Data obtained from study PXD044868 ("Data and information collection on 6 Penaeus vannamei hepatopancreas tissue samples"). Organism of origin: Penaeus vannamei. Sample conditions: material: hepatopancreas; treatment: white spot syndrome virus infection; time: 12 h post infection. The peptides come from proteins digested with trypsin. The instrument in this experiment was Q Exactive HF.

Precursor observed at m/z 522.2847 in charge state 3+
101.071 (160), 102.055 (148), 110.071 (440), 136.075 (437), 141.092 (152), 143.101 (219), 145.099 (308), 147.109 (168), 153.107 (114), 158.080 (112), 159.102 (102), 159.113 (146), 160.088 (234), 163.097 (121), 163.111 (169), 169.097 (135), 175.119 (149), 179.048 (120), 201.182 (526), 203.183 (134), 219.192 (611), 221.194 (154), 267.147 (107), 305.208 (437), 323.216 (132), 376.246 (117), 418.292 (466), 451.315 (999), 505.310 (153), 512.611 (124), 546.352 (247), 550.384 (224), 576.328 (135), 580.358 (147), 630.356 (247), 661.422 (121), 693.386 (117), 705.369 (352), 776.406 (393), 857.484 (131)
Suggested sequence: (+304.21)-LQM(+15.99)YEEK(+304.21)
Probability correct: 0.98
Mods: an iTRAQ 8-plex tag on the N-terminus, oxidation on M3 and an iTRAQ 8-plex tag on K7; Formula: C55[13C]14H113N15[15N]2O21S; Calculated monoisotopic mass: 1563.8428 Da; Intensity explained: 33%; Bond coverage: 5 of 6; Source protein: c-Myc-binding protein (C7M84_007323, A0A3R7STD3); Location: 39-45; Residues the ladder does not order: Y4-E5
Peak identities:
451.315,y1
580.358,y2
418.292,b1
546.352,b2
693.386,b3
101.071,immonium Q
102.055,immonium E
136.075,immonium Y
305.208,whole tag